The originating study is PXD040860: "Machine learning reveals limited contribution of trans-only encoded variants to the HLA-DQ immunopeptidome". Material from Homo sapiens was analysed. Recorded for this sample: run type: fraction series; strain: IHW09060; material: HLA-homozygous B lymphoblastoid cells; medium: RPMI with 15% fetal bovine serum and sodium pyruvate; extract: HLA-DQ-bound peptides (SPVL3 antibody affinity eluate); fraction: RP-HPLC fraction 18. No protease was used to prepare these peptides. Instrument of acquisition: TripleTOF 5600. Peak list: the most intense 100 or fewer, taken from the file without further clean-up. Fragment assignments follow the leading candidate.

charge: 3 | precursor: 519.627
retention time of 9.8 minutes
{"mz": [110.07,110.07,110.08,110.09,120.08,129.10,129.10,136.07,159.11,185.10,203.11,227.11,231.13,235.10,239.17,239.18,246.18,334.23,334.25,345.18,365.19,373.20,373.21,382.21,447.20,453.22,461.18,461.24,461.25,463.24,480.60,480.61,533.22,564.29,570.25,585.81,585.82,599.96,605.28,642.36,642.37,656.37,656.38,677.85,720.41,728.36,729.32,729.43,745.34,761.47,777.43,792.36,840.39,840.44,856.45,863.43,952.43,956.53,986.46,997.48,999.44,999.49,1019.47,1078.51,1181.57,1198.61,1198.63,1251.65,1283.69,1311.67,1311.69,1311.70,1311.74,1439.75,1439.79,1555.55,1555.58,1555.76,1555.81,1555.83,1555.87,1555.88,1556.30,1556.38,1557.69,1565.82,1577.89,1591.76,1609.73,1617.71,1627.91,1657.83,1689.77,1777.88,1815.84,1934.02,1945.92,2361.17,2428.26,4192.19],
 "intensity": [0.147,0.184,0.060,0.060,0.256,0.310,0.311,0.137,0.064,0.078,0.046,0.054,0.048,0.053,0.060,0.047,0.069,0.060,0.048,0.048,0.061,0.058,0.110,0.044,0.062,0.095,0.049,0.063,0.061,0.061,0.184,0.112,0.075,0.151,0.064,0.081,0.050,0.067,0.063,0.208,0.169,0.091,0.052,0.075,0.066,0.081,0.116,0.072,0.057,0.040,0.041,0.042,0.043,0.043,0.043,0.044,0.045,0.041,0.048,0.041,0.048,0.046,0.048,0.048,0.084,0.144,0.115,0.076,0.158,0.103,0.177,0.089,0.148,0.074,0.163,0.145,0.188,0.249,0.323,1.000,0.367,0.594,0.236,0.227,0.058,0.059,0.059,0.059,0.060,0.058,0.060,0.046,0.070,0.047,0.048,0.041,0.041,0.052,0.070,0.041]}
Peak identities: 246.18 [y2 +KV], 453.22 [b4], 227.11 [b4++], 729.32 [b6 +FE], 999.49 [b8 +RN], 564.29 [b9++ +K], 1198.61 [b10 +A], 1311.69 [b11 +I], 656.37 [b11++], 1439.79 [b12 +K], 720.41 [b12++], 1181.57 [b10-NH3], 1283.69 [a11], 120.08 [imm F]
Peptide candidates:
  [Gln->pyro-Glu]-QARNFERNKAIKV - 0.90
Mods: cyclisation to pyroglutamate on the N-terminus | Molecular formula: C68H113N23O19 | Cleavages seen: 7 of 12 | Organism: Homo sapiens | Precursor neutral mass: 1555.859 Da